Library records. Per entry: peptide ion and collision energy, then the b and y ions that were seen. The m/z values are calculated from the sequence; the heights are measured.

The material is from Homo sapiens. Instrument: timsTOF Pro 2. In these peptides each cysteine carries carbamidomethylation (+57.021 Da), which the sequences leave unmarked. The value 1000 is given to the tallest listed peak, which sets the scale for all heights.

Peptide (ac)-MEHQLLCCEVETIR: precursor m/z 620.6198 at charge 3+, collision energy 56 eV
• 175.119=221 <y1+>
• 389.251=312 <y3+>
• 440.160=276 <b3+>
• 518.293=176 <y4+>
• 568.218=568 <b4+>
• 617.362=1000 <y5+>
• 681.302=392 <b5+>
• 746.404=251 <y6+>
• 794.387=116 <b6+>
• 906.435=864 <y7+>
• 954.417=387 <b7+>
• 1066.466=342 <y8+>
• 1114.448=281 <b8+>
• 1179.550=45 <y9+>
• 1243.490=211 <b9+>

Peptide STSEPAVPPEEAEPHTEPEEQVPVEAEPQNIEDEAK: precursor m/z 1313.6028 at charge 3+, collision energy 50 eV
• 147.113=489 <y1+>
• 189.087=460 <b2+>
• 218.150=235 <y2+>
• 276.119=77 <b3+>
• 296.135=136 <y5++>
• 347.193=160 <y3+>
• 405.162=441 <b4+>
• 462.219=114 <y4+>
• 502.214=363 <b5+>
• 522.254=174 <y9++>
• 573.251=692 <b6+>
• 591.262=291 <y5+>
• 672.320=983 <b7+>
• 704.346=257 <y6+>
• 769.373=27 <b8+>
• 784.876=121 <y14++>
• 818.389=198 <y7+>
• 834.410=116 <y15++>
• 894.900=126 <b17++>
• 898.439=145 <y16++>
• 946.448=24 <y8+>
• 995.468=77 <b10+>
• 1027.482=51 <y18++>
• 1043.500=1000 <y9+>
• 1072.469=22 <b20++>
• 1076.008=143 <y19++>
• 1124.511=68 <b11+>
• 1136.498=143 <b21++>
• 1172.543=305 <y10+>
• 1243.580=228 <y11+>
• 1284.093=92 <b24++>
• 1308.109=177 <y23++>
• 1324.590=77 <b13+>
• 1372.623=22 <y12+>
• 1372.630=167 <y24++>
• 1384.133=87 <b26++>
• 1408.149=104 <y25++>
• 1448.654=136 <b27++>
• 1471.691=73 <y13+>
• 1472.670=22 <y26++>
• 1537.191=123 <y27++>
• 1558.702=31 <b15+>
• 1561.210=126 <b29++>
• 1568.744=727 <y14+>
• 1585.718=148 <y28++>
• 1634.244=734 <y29++>
• 1667.812=65 <y15+>
• 1674.773=24 <b31++>
• 1683.778=58 <y30++>
• 1719.297=51 <y31++>
• 1767.823=31 <y32++>
• 1788.792=58 <b17+>
• 1795.871=73 <y16+>
• 1796.808=68 <b33++>
• 1896.848=85 <b35++>
• 1924.913=102 <y17+>

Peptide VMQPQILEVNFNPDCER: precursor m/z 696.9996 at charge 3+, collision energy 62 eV
• 175.119=469 <y1+>
• 231.116=774 <b2+>
• 359.175=705 <b3+>
• 456.228=78 <b4+>
• 464.192=609 <y3+>
• 579.219=339 <y4+>
• 676.272=487 <y5+>
• 697.370=574 <b6+>
• 753.356=339 <y12++>
• 790.315=1000 <y6+>
• 810.454=183 <b7+>
• 937.383=635 <y7+>
• 1051.426=617 <y8+>
• 1150.495=252 <y9+>
• 1152.608=339 <b10+>
• 1279.537=78 <y10+>
• 1505.705=548 <y12+>

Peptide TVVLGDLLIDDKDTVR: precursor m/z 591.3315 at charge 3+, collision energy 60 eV
• 375.235=1000 <y3+>
• 481.251=238 <y8++>
• 490.262=333 <y4+>
• 618.357=119 <y5+>
• 733.384=262 <y6+>
• 848.411=655 <y7+>
• 961.495=524 <y8+>
• 1074.579=452 <y9+>
• 1187.663=369 <y10+>
• 1359.711=274 <y12+>

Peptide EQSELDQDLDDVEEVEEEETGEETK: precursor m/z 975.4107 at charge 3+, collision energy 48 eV
• 147.113=1000 <y1+>
• 248.160=195 <y2+>
• 258.108=157 <b2+>
• 345.140=65 <b3+>
• 377.203=70 <y3+>
• 474.183=61 <b4+>
• 506.246=135 <y4+>
• 526.225=57 <y9++>
• 563.267=343 <y5+>
• 587.267=56 <b5+>
• 664.315=196 <y6+>
• 702.294=91 <b6+>
• 769.323=23 <y13++>
• 793.357=214 <y7+>
• 830.353=62 <b7+>
• 922.400=69 <y8+>
• 945.380=23 <b8+>
• 1051.443=76 <y9+>
• 1058.464=62 <b9+>
• 1173.491=45 <b10+>
• 1180.485=134 <y10+>
• 1279.554=68 <y11+>
• 1288.518=21 <b11+>
• 1290.546=34 <y22++>
• 1408.596=14 <y12+>
• 1537.639=10 <y13+>
• 1636.707=33 <y14+>

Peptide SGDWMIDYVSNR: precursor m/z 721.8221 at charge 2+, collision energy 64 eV
• 260.088=768 <b3+>
• 289.162=384 <y2+>
• 376.194=432 <y3+>
• 446.167=808 <b4+>
• 475.262=480 <y4+>
• 577.208=576 <b5+>
• 638.326=200 <y5+>
• 753.353=992 <y6+>
• 866.437=624 <y7+>
• 997.477=1000 <y8+>
• 1183.556=408 <y9+>

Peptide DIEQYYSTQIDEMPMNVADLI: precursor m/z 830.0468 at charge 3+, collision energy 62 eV
• 229.118=816 <b2+>
• 245.186=1000 <y2+>
• 358.161=842 <b3+>
• 431.250=605 <y4+>
• 486.219=829 <b4+>
• 644.361=724 <y6+>
• 649.283=790 <b5+>
• 812.346=263 <b6+>
• 872.455=553 <y8+>
• 899.378=987 <b7+>
• 1000.426=487 <b8+>
• 1128.484=500 <b9+>
• 1241.568=526 <b10+>
• 1485.638=671 <b12+>
• 1616.678=290 <b13+>

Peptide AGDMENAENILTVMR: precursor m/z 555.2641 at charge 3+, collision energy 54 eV
• 175.119=148 <y1+>
• 203.118=119 <y3++>
• 244.093=455 <b3+>
• 306.159=443 <y2+>
• 375.133=76 <b4+>
• 405.228=351 <y3+>
• 488.268=134 <y8++>
• 504.176=129 <b5+>
• 506.276=1000 <y4+>
• 618.219=179 <b6+>
• 619.360=718 <y5+>
• 689.256=74 <b7+>
• 732.444=62 <y6+>
• 818.299=70 <b8+>
• 846.487=316 <y7+>
• 932.341=115 <b9+>
• 975.529=98 <y8+>
• 1045.426=103 <b10+>
• 1046.566=77 <y9+>

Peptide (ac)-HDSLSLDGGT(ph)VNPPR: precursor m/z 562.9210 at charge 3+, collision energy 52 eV
• 175.119=650 <y1+>
• 272.172=1000 <y2+>
• 382.136=512 <b3+>
• 483.267=205 <y4+>
• 495.220=494 <b4+>
• 553.214=331 <b10++>
• 708.296=440 <b13++>
• 820.371=277 <y7+>
• 1105.420=512 <b10+>

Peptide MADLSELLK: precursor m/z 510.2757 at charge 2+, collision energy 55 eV
• 203.085=269 <b2+>
• 260.197=878 <y2+>
• 318.112=447 <b3+>
• 373.281=629 <y3+>
• 502.324=310 <y4+>
• 518.228=223 <b5+>
• 589.356=193 <y5+>
• 647.271=325 <b6+>
• 702.440=203 <y6+>
• 817.467=1000 <y7+>
• 888.504=427 <y8+>

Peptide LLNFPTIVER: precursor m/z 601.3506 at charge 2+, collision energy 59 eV
• 175.119=111 <y1+>
• 227.175=154 <b2+>
• 304.162=53 <y2+>
• 341.218=116 <b3+>
• 403.230=159 <y3+>
• 488.287=61 <b4+>
• 516.314=186 <y4+>
• 617.362=175 <y5+>
• 714.414=1000 <y6+>
• 861.483=97 <y7+>
• 975.526=284 <y8+>
• 1027.582=24 <b9+>
• 1088.610=59 <y9+>